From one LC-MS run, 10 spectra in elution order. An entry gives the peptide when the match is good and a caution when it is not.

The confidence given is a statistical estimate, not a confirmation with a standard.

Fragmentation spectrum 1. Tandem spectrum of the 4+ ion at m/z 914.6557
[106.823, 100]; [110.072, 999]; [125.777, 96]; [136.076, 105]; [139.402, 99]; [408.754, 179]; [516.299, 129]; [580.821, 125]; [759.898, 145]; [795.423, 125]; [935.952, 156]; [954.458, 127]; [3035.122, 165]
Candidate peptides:
- [TMT6plex]-NK[TMT6plex]DQSEQETSDADQHVTSNASDSESSY[Phospho]R picked at isotope +2 (confidence 10%)
- [TMT6plex]-NK[TMT6plex]DQSEQETSDADQHVTSNASDSESS[Phospho]YR picked at isotope +2 (confidence 10%)
- [TMT6plex]-NK[TMT6plex]DQSEQETSDADQHVTSNASDSES[Phospho]SYR picked at isotope +2 (confidence 10%)
- [TMT6plex]-NK[TMT6plex]DQSEQETSDADQHVTSNAS[Phospho]DSESSYR picked at isotope +2 (confidence 5%)
The fragments leave the site open.
Measured neutral mass: 3654.594 Da (M+2 peak)
Labelled peaks, assuming the first: 408.754 is b3^2+; 516.299 is b5^2+; 580.821 is b6^2+; 759.898 is b9^2+; 110.072 is immonium H; 136.076 is immonium Y

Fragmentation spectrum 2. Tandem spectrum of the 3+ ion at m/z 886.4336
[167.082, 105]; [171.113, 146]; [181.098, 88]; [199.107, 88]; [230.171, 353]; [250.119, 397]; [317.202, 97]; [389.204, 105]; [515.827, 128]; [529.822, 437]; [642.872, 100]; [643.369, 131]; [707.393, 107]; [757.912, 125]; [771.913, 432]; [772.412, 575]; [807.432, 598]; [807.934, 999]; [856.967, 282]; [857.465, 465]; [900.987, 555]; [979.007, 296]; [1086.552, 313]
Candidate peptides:
- [TMT6plex]-SQQQK[TMT6plex]PEEEAVSSSQS[Phospho]PTAT (confidence 55%)
- [TMT6plex]-SQQQK[TMT6plex]PEEEAVSSS[Phospho]QSPTAT (confidence 15%)
- [TMT6plex]-SQQQK[TMT6plex]PEEEAVSS[Phospho]SQSPTAT (confidence 10%)
- [TMT6plex]-SQQQK[TMT6plex]PEEEAVS[Phospho]SSQSPTAT (confidence 5%)
The fragments leave the site open.
Measured neutral mass: 2656.279 Da
Labelled peaks, assuming the first: 389.204 is y4; 317.202 is b1; 529.822 is b5^2+; 642.872 is b7^2+; 707.393 is b8^2+; 771.913 is b9^2+; 807.432 is b10^2+; 856.967 is b11^2+; 979.007 is b14-17^2+; 230.171 is cleaved tag; 643.369 is b7^2+ M+1; 772.412 is b9^2+ M+1; 807.934 is b10^2+ M+1; 857.465 is b11^2+ M+1

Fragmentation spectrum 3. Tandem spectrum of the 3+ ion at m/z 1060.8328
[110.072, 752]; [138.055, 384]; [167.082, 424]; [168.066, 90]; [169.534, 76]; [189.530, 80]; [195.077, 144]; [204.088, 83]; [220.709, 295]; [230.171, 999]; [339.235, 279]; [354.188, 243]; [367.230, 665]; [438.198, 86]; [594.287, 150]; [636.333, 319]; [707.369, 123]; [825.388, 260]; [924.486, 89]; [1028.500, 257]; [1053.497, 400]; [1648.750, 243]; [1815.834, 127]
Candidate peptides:
- [TMT6plex]-HPGDAPVLNHPS[Phospho]PPGSQEPAYQGSTSSR picked at isotope +1 (confidence 50%)
- [TMT6plex]-HPGDAPVLN[Deamidated]HPS[Phospho]PPGSQEPAYQGSTSSR (confidence 5%)
The extra dalton could be deamidation or an isotope peak.
Measured neutral mass: 3179.477 Da (M+1 peak)
Labelled peaks, assuming the first: 594.287 is y6; 1053.497 is y10; 1648.750 is y16; 367.230 is b1; 636.333 is b4; 707.369 is b5; 354.188 is b5^2+; 339.235 is a1; 438.198 is internal PGDAP; 110.072 is immonium H; 230.171 is cleaved tag

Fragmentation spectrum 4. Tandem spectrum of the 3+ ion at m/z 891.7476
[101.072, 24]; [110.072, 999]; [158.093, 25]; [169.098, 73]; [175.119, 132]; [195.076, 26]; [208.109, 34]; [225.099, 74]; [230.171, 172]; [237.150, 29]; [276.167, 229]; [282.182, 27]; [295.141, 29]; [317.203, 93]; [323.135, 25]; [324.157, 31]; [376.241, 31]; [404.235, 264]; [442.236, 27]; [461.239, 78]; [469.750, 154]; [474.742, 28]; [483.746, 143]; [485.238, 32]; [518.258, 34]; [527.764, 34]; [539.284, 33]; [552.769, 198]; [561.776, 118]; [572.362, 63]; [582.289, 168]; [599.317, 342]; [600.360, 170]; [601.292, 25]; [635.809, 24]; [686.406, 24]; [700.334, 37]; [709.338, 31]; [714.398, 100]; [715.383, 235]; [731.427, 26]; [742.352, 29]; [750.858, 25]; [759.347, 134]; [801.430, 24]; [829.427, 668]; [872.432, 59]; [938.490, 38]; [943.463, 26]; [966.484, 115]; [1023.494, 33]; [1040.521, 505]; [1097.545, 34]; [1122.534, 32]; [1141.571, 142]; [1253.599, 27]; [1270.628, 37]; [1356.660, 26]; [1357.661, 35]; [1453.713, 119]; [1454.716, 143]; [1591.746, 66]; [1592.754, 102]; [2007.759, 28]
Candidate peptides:
- [TMT6plex]-SSPVNN[Deamidated]HS[Phospho]SPSQTPALC[Carbamidomethyl]PPETR (confidence 55%)
- [TMT6plex]-SSPVN[Deamidated]NHS[Phospho]SPSQTPALC[Carbamidomethyl]PPETR (confidence 35%)
Measured neutral mass: 2672.221 Da
Labelled peaks, assuming the first: 175.119 is y1; 276.167 is y2; 599.317 is y5; 759.347 is y6; 872.432 is y7; 943.463 is y8; 1040.521 is y9; 1141.571 is y10; 1356.660 is y12; 1453.713 is y13; 317.203 is b1; 404.235 is b2; 600.360 is b4; 714.398 is b5; 829.427 is b6; 966.484 is b7; 483.746 is b7^2+; 158.093 is y1-17; 485.238 is y4-17; 582.289 is y5-17; 1023.494 is y9-17; 474.742 is b7-18^2+; 518.258 is b8-98^2+; 1122.534 is b9-98; 561.776 is b9-98^2+; 376.241 is a2; 572.362 is a4; 686.406 is a5; 801.430 is a6; 938.490 is a7; 169.098 is internal PA; 282.182 is internal PAL; 324.157 is internal PPE; 101.072 is immonium Q; 110.072 is immonium H; 230.171 is cleaved tag; 1357.661 is y12 M+1; 1454.716 is y13 M+1

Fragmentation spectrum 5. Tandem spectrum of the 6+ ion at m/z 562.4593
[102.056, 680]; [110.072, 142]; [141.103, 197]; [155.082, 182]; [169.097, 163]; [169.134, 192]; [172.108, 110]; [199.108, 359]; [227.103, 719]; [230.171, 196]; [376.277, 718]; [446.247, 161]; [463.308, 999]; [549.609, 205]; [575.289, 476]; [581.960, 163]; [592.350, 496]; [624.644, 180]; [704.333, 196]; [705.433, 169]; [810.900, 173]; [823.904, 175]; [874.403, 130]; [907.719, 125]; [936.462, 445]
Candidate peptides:
- [TMT6plex]-SEEETS[Phospho]PLVTHQNPAGPVAIAPELESK[TMT6plex] picked at isotope +1 (confidence 60%)
- [TMT6plex]-SEEET[Phospho]SPLVTHQNPAGPVAIAPELESK[TMT6plex] picked at isotope +1 (confidence 20%)
The fragments leave the site open.
Measured neutral mass: 3368.712 Da (M+1 peak)
Labelled peaks, assuming the first: 376.277 is y1; 463.308 is y2; 592.350 is y3; 705.433 is y4; 446.247 is b2; 575.289 is b3; 704.333 is b4; 874.403 is b6-98; 141.103 is internal PA-28; 155.082 is internal GP; 169.097 is internal PA; 199.108 is internal PE-28; 227.103 is internal PE; 102.056 is immonium E; 110.072 is immonium H; 230.171 is cleaved tag

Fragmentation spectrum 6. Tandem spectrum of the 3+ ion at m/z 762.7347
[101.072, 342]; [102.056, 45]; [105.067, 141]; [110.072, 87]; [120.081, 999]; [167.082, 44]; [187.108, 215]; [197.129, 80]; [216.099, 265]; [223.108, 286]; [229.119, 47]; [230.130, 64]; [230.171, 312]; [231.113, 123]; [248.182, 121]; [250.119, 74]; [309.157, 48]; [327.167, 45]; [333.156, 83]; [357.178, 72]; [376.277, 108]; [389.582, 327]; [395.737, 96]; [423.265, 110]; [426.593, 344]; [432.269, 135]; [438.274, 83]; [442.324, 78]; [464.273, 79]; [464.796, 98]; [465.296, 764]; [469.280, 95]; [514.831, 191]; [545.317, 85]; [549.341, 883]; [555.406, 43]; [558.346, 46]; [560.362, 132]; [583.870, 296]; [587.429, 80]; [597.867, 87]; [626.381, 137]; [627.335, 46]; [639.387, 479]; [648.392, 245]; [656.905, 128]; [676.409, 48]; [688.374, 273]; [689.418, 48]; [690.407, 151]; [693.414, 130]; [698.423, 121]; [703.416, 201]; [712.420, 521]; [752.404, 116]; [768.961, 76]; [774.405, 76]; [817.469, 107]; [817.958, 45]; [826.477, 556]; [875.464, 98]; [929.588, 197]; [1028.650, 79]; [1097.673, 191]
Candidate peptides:
- [TMT6plex]-K[TMT6plex]LGGDVS[Phospho]PTQIDVSQFG (confidence 98%)
Chemical formula: C92[13C]8H163N22[15N]2O34P; Measured neutral mass: 2285.182 Da
Labelled peaks: 223.108 is y2; 587.429 is b1; 929.588 is b5; 465.296 is b5^2+; 1028.650 is b6; 514.831 is b6^2+; 817.958 is b11^2+; 875.464 is b12^2+; 333.156 is y3-18; 1097.673 is b7-98; 549.341 is b7-98^2+; 597.867 is b8-98^2+; 648.392 is b9-98^2+; 688.374 is b9-18^2+; 712.420 is b10-98^2+; 752.404 is b10-18^2+; 768.961 is b11-98^2+; 826.477 is b12-98^2+; 187.108 is internal VS; 216.099 is internal SQ; 229.119 is internal ID; 309.157 is internal PTQ-18; 327.167 is internal PTQ; 357.178 is internal QID; 101.072 is immonium Q; 120.081 is immonium F; 230.171 is cleaved tag

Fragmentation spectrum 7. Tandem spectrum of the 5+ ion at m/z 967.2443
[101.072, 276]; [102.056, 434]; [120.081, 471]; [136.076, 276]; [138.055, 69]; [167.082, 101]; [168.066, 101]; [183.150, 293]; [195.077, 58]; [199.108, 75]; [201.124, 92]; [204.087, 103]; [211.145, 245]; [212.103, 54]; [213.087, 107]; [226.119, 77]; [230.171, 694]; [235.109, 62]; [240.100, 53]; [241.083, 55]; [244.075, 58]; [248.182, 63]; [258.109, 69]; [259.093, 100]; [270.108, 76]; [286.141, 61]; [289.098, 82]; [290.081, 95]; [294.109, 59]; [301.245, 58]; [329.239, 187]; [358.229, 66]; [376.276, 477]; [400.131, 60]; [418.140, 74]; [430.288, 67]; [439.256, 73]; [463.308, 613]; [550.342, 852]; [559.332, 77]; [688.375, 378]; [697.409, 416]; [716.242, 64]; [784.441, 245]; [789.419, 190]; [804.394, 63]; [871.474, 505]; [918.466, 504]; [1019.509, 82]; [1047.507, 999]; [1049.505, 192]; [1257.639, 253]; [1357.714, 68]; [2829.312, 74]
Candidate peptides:
- [TMT6plex]-VTEETEEPIVEC[Carbamidomethyl]QEC[Carbamidomethyl]ETEVS[Phospho]PSQTGGSSGDLGDISSFSSK[TMT6plex] picked at isotope +2 (confidence 45%)
- [TMT6plex]-VTEETEEPIVEC[Carbamidomethyl]QEC[Carbamidomethyl]ETEVSPS[Phospho]QTGGSSGDLGDISSFSSK[TMT6plex] picked at isotope +2 (confidence 10%)
- [TMT6plex]-VTEETEEPIVEC[Carbamidomethyl]QEC[Carbamidomethyl]ETEVSPSQTGGS[Phospho]SGDLGDISSFSSK[TMT6plex] picked at isotope +2 (confidence 10%)
- [TMT6plex]-VTEETEEPIVEC[Carbamidomethyl]QEC[Carbamidomethyl]ETEVSPSQTGGSS[Phospho]GDLGDISSFSSK[TMT6plex] picked at isotope +2 (confidence 10%)
The fragments leave the site open.
Measured neutral mass: 4831.185 Da (M+2 peak)
Labelled peaks, assuming the first: 376.276 is y1; 463.308 is y2; 550.342 is y3; 697.409 is y4; 784.441 is y5; 871.474 is y6; 329.239 is b1; 430.288 is b2; 559.332 is b3; 688.375 is b4; 789.419 is b5; 918.466 is b6; 1047.507 is b7; 1257.639 is b9; 301.245 is a1; 1019.509 is a7; 183.150 is internal PI-28; 201.124 is internal IS; 211.145 is internal PI; 235.109 is internal SF; 240.100 is internal QE-18; 241.083 is internal EE-18; 258.109 is internal QE; 259.093 is internal EE; 286.141 is internal GDL; 289.098 is internal C[Carbamidomethyl]Q; 290.081 is internal EC[Carbamidomethyl]; 400.131 is internal EC[Carbamidomethyl]Q-18; 418.140 is internal EC[Carbamidomethyl]Q; 439.256 is internal EPIV; 101.072 is immonium Q; 102.056 is immonium E; 120.081 is immonium F; 230.171 is cleaved tag

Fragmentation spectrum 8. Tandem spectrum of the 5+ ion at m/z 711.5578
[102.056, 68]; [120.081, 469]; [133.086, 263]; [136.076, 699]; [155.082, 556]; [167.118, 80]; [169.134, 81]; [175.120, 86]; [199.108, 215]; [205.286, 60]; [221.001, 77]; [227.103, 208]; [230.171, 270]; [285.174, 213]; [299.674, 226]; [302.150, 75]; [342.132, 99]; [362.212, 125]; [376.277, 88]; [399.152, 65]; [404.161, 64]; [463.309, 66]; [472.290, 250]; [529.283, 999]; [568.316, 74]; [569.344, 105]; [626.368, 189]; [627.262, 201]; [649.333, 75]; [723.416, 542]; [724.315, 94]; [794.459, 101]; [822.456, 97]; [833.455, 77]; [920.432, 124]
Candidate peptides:
- [TMT6plex]-SET[Phospho]PPVPPPPPYLANYPGFPENGTPGPPISR picked at isotope +2 (confidence 50%)
- [TMT6plex]-S[Phospho]ETPPVPPPPPYLANYPGFPENGTPGPPISR picked at isotope +2 (confidence 20%)
- [TMT6plex]-S[Phospho]ETPPVPPPPPYLANYPGFPEN[Deamidated]GTPGPPISR picked at isotope +1 (confidence 10%)
- [TMT6plex]-S[Phospho]ETPPVPPPPPYLAN[Deamidated]YPGFPENGTPGPPISR picked at isotope +1 (confidence 5%)
Measured neutral mass: 3552.753 Da (M+2 peak)
Labelled peaks, assuming the first: 175.120 is y1; 472.290 is y4; 569.344 is y5; 285.174 is y5^2+; 626.368 is y6; 723.416 is y7; 362.212 is y7^2+; 627.262 is b3; 724.315 is b4; 920.432 is b6; 529.283 is b3-98; 822.456 is b6-98; 155.082 is internal PG; 199.108 is internal TP; 227.103 is internal PE; 302.150 is internal PGF; 568.316 is internal PPPYL; 649.333 is internal PPPPPY; 102.056 is immonium E; 120.081 is immonium F; 136.076 is immonium Y; 230.171 is cleaved tag

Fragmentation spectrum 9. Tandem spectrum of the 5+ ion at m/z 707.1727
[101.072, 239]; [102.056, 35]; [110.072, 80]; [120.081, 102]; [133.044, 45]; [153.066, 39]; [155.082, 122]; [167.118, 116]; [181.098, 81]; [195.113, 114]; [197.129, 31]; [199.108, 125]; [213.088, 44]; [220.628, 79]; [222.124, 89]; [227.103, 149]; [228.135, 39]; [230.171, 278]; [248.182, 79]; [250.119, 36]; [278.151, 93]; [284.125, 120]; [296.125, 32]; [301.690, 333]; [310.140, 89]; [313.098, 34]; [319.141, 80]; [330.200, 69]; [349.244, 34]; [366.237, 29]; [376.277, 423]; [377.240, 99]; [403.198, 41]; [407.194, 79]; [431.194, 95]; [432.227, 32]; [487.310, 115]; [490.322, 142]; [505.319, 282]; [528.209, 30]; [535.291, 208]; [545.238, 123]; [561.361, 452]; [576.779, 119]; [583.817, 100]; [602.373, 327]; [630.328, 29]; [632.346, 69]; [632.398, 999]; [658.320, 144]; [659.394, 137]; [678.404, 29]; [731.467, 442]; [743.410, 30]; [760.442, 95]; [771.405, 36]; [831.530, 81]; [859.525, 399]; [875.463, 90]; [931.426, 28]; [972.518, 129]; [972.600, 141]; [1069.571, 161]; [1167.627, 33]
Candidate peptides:
- [TMT6plex]-FLAAVQLPEGFNLLC[Carbamidomethyl]ST[Phospho]PPPPPDTGPEK[TMT6plex] picked at isotope +1 (confidence 75%)
- [TMT6plex]-FLAAVQLPEGFNLLC[Carbamidomethyl]S[Phospho]TPPPPPDTGPEK[TMT6plex] picked at isotope +1 (confidence 20%)
The fragments leave the site open.
Measured neutral mass: 3530.827 Da (M+1 peak)
Labelled peaks, assuming the first: 376.277 is y1; 505.319 is y2; 602.373 is y3; 301.690 is y3^2+; 659.394 is y4; 330.200 is y4^2+; 760.442 is y5; 875.463 is y6; 972.518 is y7; 1069.571 is y8; 535.291 is y8^2+; 583.817 is y9^2+; 632.346 is y10^2+; 377.240 is b1; 490.322 is b2; 561.361 is b3; 632.398 is b4; 731.467 is b5; 859.525 is b6; 487.310 is y2-18; 743.410 is y5-17; 349.244 is a1; 831.530 is a6; 155.082 is internal GP; 167.118 is internal PP-28; 195.113 is internal PP; 199.108 is internal PE-28; 213.088 is internal PD; 227.103 is internal PE; 228.135 is internal VQ; 284.125 is internal PEG; 310.140 is internal PPD; 319.141 is internal GFN; 407.194 is internal PPPD; 431.194 is internal PEGF; 432.227 is internal GFNL; 545.238 is internal PEGFN; 658.320 is internal PEGFNL; 101.072 is immonium Q; 102.056 is immonium E; 120.081 is immonium F; 133.044 is immonium C(cam); 230.171 is cleaved tag

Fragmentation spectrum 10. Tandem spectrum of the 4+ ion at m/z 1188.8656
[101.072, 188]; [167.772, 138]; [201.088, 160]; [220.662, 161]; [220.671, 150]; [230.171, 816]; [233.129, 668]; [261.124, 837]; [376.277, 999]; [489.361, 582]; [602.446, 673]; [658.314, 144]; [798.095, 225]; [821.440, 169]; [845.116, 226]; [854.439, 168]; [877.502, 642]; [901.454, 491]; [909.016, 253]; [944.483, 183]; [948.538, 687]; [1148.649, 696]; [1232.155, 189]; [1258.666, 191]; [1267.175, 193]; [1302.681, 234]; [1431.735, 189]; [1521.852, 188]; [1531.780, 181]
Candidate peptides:
- [TMT6plex]-T[Phospho]SDSK[TMT6plex]EEIK[TMT6plex]EPESFNAAAQEAEAPYISIAC[Carbamidomethyl]DLIK[TMT6plex] picked at isotope +1 (confidence 25%)
- [TMT6plex]-TS[Phospho]DSK[TMT6plex]EEIK[TMT6plex]EPESFNAAAQEAEAPYISIAC[Carbamidomethyl]DLIK[TMT6plex] picked at isotope +1 (confidence 20%)
- [TMT6plex]-T[Phospho]SDSK[TMT6plex]EEIK[TMT6plex]EPESFN[Deamidated]AAAQEAEAPYISIAC[Carbamidomethyl]DLIK[TMT6plex] (confidence 15%)
- [TMT6plex]-TSDS[Phospho]K[TMT6plex]EEIK[TMT6plex]EPESFNAAAQEAEAPYISIAC[Carbamidomethyl]DLIK[TMT6plex] picked at isotope +1 (confidence 15%)
Measured neutral mass: 4751.433 Da (M+1 peak)
Labelled peaks, assuming the first: 376.277 is y1; 489.361 is y2; 602.446 is y3; 877.502 is y5; 948.538 is y6; 1148.649 is y8; 1521.852 is y11; 658.314 is b7^2+; 901.454 is b18^3+; 909.016 is b10-98^2+; 1267.175 is b17-98^2+; 1302.681 is b18-98^2+; 201.088 is internal EA; 233.129 is internal PY-28; 261.124 is internal PY; 101.072 is immonium Q; 230.171 is cleaved tag

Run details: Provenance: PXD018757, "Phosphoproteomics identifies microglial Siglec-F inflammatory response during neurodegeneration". Species: Mus musculus. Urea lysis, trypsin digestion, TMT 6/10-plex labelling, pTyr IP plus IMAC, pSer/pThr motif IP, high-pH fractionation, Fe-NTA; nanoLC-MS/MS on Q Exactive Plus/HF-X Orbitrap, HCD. The enzyme used for digestion was trypsin. Fragmentation method: HCD.